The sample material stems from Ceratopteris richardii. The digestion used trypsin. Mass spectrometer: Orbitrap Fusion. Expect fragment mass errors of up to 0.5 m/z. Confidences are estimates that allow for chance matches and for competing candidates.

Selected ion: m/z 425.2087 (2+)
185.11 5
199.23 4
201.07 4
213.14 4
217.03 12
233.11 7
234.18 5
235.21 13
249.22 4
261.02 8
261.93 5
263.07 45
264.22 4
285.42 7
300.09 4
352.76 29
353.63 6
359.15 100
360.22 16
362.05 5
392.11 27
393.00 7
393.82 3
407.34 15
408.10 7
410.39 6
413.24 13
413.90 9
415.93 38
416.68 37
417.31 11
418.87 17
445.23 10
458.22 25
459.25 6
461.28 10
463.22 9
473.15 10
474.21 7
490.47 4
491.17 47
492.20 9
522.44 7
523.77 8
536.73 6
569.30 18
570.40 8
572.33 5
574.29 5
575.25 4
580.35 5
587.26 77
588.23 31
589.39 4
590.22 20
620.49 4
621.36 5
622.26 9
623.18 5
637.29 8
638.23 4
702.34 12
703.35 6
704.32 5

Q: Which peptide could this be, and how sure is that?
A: FDEVPSR (99%)

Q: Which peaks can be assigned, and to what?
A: 359.15 y3+; 458.22 y4+; 587.26 y5+; 702.34 y6+; 263.07 b2+; 392.11 b3+; 491.17 b4+; 569.30 y5-H2O+; 473.15 b4-H2O+; 235.21 a2+; 463.22 a4+; 415.93 precursor-H2O++; 360.22 y3+ M+1; 393.00 b3+ M+1; 459.25 y4+ M+1; 492.20 b4+ M+1; 570.40 y5-H2O+ M+1; 703.35 y6+ M+1